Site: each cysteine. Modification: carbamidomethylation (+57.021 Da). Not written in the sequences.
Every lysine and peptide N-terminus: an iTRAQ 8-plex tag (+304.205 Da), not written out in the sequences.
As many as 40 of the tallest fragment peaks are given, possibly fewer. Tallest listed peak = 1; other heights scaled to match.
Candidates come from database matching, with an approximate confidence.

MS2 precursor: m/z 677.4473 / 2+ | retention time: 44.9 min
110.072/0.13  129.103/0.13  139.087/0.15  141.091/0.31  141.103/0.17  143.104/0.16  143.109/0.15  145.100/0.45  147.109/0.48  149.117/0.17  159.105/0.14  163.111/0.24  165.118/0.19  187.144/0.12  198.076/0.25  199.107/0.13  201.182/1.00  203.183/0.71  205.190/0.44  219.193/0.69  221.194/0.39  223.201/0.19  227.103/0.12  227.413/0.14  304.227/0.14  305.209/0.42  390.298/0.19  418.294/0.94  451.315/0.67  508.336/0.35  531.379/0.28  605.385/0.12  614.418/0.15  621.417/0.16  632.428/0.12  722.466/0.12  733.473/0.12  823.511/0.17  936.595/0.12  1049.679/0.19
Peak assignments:
y1: 451.315
y2: 508.336
y3: 621.417
y4: 722.466
y5: 823.511
y6: 936.595
b1: 418.294
b2: 531.379
b3: 632.428
b4: 733.473
b3-H2O: 614.418
a1: 390.298
intact tag: 305.209
Assignment: LLTTIGK
P(correct): 0.95
Runners-up: none close
PTMs: only the fixed ones | Elemental formula: C48[13C]14H112N14[15N]2O16 | Theoretical neutral mass: 1352.8853 Da | Precursor mass error: -3.8 ppm | Bond coverage: 6 of 6 | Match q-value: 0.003 | Observed mass: 1352.880 Da

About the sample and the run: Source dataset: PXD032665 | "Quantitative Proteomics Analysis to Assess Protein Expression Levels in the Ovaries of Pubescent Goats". The biological material was derived from Capra hircus. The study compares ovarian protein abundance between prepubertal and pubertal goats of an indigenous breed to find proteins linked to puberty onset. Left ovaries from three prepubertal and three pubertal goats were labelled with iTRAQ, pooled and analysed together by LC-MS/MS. Sample conditions: strain: Anhui white goat; material: ovary; itraq mix: prepubertal and pubertal ovaries. For digestion, trypsin was used. The mass spectrometer used for acquisition was Q Exactive HF.